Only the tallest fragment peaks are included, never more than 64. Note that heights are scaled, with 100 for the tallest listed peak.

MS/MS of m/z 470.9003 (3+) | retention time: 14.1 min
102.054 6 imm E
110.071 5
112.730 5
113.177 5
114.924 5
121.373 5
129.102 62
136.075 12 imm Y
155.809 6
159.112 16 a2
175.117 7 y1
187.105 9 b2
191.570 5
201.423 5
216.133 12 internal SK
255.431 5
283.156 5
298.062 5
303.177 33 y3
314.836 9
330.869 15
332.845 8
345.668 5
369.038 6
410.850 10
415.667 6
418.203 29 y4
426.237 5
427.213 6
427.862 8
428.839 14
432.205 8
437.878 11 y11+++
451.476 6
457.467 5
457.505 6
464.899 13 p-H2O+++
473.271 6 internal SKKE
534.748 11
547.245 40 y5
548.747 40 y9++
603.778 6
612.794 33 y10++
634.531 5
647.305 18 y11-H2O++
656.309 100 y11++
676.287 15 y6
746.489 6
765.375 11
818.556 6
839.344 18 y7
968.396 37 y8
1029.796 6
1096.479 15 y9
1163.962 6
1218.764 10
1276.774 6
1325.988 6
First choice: VSKKEYEEDGAR
Chance of being right: 99%
Lower-ranked matches: none found
Modifications: none
Chemical formula: C59H95N17O23
Source protein: Alpha-centractin (ACTR1A, P61163)
Location: 358-369
Protein's organism: Homo sapiens
Observed mass: 1409.679 Da

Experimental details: The sample was obtained from Homo sapiens. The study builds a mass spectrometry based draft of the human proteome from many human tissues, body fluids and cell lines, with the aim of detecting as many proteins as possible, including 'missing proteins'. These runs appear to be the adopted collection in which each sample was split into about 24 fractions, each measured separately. The fragmentation method was HCD.